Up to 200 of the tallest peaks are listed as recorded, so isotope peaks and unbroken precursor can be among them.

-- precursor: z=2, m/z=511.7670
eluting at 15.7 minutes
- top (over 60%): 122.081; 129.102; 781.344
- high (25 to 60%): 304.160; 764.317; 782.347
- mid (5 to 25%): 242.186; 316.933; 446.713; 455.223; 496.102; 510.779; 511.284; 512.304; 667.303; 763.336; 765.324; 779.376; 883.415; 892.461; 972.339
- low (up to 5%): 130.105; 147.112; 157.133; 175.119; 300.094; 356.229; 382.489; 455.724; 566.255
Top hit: LKNTFDER
Certainty: confident, 99%
Molecular formula: C44H71N13O15; Explained intensity: 57%; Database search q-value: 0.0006; Observed mass: 1021.519 Da
Ion assignments:
| m/z | ion |
|---|---|
| 781.344 | y6 |
| 304.160 | y2 |
| 782.347 | y6 isotope |
| 764.317 | y6-NH3 |
| 455.223 | y7++ |
| 667.303 | y5 |
| 242.186 | b2 |
| 446.713 | y7-NH3++ |
| 763.336 | y6-H2O |
| 765.324 | y6-NH3 isotope |
| 455.724 | y7++ isotope |
| 175.119 | y1 |
| 566.255 | y4 |
| 356.229 | b3 |

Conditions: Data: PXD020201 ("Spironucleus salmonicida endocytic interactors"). Organism of origin: Spironucleus salmonicida. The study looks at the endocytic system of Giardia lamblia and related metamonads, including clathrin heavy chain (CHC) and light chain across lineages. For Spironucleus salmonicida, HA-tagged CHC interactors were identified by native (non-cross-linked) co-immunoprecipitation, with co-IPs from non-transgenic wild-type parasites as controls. Sample details: extract: native anti-HA co-immunoprecipitation eluate. Peptides were produced with trypsin as the protease. Instrument used: Orbitrap Fusion Lumos.